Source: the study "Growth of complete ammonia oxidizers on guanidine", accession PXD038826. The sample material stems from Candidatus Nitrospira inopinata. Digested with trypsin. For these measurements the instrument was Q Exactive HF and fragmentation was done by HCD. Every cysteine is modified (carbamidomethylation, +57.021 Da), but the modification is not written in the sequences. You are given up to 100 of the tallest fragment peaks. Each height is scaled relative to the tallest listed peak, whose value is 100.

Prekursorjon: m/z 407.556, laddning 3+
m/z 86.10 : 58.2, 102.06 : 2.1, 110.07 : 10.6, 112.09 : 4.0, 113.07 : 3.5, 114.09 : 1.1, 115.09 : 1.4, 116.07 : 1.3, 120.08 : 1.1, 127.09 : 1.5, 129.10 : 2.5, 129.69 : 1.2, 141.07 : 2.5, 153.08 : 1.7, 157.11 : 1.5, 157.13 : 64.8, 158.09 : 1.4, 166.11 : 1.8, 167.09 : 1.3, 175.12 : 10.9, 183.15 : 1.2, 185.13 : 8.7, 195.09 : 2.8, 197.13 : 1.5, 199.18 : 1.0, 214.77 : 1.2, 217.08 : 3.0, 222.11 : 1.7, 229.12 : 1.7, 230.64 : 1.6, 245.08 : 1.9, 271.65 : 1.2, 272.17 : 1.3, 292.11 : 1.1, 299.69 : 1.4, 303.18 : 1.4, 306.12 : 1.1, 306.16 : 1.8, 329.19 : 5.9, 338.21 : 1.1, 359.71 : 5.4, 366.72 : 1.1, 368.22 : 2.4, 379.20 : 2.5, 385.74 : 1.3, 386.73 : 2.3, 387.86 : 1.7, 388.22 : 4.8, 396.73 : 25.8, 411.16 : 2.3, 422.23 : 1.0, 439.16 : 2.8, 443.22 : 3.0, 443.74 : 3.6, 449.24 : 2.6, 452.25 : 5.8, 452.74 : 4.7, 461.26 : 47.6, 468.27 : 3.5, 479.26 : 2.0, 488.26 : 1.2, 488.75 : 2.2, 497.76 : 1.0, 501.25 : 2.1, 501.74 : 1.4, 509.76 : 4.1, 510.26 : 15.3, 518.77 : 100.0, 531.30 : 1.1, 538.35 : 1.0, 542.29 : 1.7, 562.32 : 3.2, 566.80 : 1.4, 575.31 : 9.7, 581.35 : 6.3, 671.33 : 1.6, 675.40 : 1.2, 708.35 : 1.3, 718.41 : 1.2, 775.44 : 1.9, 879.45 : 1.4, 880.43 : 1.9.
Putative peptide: AIDEGHLRGPR (very strong, 99%)
Explained intensity: 84%; Bonds covered: 9 of 10; Source protein: Amidohydrolase (NITINOP_2052, A0A0S4KUP1); Residues: 149-159; Measured neutral mass: 1219.646 Da; Order not fixed by the main ion series: L7-R8
Identified fragments: 86.10 [imm L/I]; 102.06 [imm E]; 110.07 [imm H]; 112.09 [imm R-NH3]; 157.11 [y1-H2O]; 157.13 [a2]; 158.09 [y1-NH3]; 167.09 [int(GH-CO)]; 175.12 [y1]; 185.13 [b2]; 195.09 [int(GH)]; 217.08 [int(DE-CO)]; 229.12 [int(ID)]; 245.08 [int(DE)]; 272.17 [y2]; 299.69 [y5++]; 329.19 [y3]; 359.71 [y6-NH3++]; 368.22 [y6++]; 388.22 [y7-NH3++]; 396.73 [y7++]; 439.16 [int(DEGH)]; 452.25 [y8-H2O++]; 452.74 [y8-NH3++]; 461.26 [y8++]; 468.27 [y4-NH3]; 509.76 [y9-H2O++]; 510.26 [y9-NH3++]; 518.77 [y9++]; 566.80 [y10-NH3++]; 575.31 [y10++]; 581.35 [y5-NH3]; 718.41 [y6-NH3]; 775.44 [y7-NH3]